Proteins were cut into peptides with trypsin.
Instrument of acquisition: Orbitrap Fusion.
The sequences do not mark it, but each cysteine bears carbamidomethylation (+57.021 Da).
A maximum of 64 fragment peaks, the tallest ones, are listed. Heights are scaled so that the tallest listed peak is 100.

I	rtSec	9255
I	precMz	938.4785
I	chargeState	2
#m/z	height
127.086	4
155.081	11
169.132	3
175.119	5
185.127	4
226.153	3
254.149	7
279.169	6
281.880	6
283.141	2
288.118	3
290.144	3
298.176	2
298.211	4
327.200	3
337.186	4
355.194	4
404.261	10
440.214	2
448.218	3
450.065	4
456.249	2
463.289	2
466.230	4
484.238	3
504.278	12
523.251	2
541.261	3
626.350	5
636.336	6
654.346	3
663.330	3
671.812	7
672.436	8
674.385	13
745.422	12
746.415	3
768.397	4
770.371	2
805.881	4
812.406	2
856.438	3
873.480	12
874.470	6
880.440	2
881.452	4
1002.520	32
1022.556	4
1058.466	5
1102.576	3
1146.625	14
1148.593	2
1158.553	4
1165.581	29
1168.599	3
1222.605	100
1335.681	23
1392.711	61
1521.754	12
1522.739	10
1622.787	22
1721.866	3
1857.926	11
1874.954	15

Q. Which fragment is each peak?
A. 127.086 (a2), 155.081 (b2), 175.119 (y1), 226.153 (a3), 254.149 (b3), 288.118 (int TEG), 290.144 (y2), 298.176 (int PVT), 327.200 (a4), 337.186 (b4-H2O), 355.194 (b4), 466.230 (b5-H2O), 484.238 (b5), 504.278 (y4), 523.251 (b6-H2O), 541.261 (b6), 626.350 (a7), 636.336 (b7-H2O), 654.346 (b7), 674.385 (y6), 745.422 (y7), 873.480 (y8), 1002.520 (y9), 1165.581 (y10), 1222.605 (y11), 1335.681 (y12), 1392.711 (y13), 1521.754 (y14), 1622.787 (y15), 1721.866 (y16)

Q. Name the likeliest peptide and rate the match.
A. GPVTEGLGYEQAGITLDR (confidence 0.99)

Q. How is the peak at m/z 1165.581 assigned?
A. m/z 1165.581 is due to y10, that is, the last 10 residues (YEQAGITLDR), charge 1+.

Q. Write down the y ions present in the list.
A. y1, y2, y4, y6, y7, y8, y9, y10, y11, y12, y13, y14, y15 and y16.